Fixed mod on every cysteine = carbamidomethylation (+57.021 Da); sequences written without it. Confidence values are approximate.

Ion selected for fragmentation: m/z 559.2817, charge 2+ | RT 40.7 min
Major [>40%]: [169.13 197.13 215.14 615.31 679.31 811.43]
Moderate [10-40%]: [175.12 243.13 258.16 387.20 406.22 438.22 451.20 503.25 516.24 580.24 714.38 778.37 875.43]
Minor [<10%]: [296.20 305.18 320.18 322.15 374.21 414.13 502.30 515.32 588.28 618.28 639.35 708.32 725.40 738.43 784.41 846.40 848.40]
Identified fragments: y1 +R 175.12, y2 +M(ox) 322.15, y3 +E 451.20, y4 +E 580.24, y5 +V 679.31, y6 +V 778.37, y7 +P 875.43, y7++ 438.22, b2 +IE 243.13, y2-CH4SO 258.16, y3-CH4SO 387.20, y4-CH4SO 516.24, y5-CH4SO 615.31, y6-CH4SO 714.38, y7-CH4SO 811.43, y7-CH4SO++ 406.22, a2 215.14, PVV internal 296.20
Proposed peptide: IEPVVEEM(ox)R (almost certain)
Modifications: oxidation on M8
Precursor error: +0.3 ppm
Backbone bonds with an ion: 7 of 8
Neutral mass: 1116.549 Da
Order not shown by the fragments: I1-E2

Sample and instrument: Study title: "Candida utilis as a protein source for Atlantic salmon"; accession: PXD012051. Species of origin: Salmo salar. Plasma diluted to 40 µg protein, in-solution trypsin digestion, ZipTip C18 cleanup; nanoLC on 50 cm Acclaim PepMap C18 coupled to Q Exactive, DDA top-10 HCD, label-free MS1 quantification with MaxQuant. Conditions of this sample: material: blood plasma. The digesting enzyme was trypsin. Which instrument? Q Exactive.